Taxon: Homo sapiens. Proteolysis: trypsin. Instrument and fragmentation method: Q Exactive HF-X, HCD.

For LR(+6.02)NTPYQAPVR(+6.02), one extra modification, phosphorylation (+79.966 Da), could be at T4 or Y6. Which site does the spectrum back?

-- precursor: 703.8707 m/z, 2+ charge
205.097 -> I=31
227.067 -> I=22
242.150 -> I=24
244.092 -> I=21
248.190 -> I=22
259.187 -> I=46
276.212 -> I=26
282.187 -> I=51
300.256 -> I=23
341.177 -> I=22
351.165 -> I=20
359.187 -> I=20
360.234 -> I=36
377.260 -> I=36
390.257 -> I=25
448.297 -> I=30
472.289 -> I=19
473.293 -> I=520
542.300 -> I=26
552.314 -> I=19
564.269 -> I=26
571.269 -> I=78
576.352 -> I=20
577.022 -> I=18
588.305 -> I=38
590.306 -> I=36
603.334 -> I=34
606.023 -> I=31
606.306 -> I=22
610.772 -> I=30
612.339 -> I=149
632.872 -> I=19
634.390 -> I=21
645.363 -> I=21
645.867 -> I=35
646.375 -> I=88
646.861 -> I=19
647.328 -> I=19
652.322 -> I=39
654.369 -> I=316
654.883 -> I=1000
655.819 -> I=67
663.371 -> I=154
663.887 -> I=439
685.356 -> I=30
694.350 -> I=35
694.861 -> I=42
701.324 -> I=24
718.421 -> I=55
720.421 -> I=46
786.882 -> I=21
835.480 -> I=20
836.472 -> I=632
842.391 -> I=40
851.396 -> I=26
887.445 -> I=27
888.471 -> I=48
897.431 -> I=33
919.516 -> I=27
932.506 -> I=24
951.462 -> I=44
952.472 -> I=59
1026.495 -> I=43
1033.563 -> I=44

Site: T4. Peptide: LR(+6.02)NT(+79.97)PYQAPVR(+6.02). It is T4, and not Y6, that fits b4 at 571.269 and y7 at 836.472.

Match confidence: 0.99
Matched peaks: b2-NH3 at 259.19; b2 at 276.21; y3-NH3 at 360.23; y3 at 377.26; b3 at 390.26; y4 at 448.30; b4-H3PO4 at 473.29; b9++ at 564.27; b4 at 571.27; y5 at 576.35; y10++ at 647.33; prec-H3PO4++ at 654.88; prec-H2O++ at 694.86; y7 at 836.47; y8-H3PO4 at 919.52; b8-H3PO4 at 932.51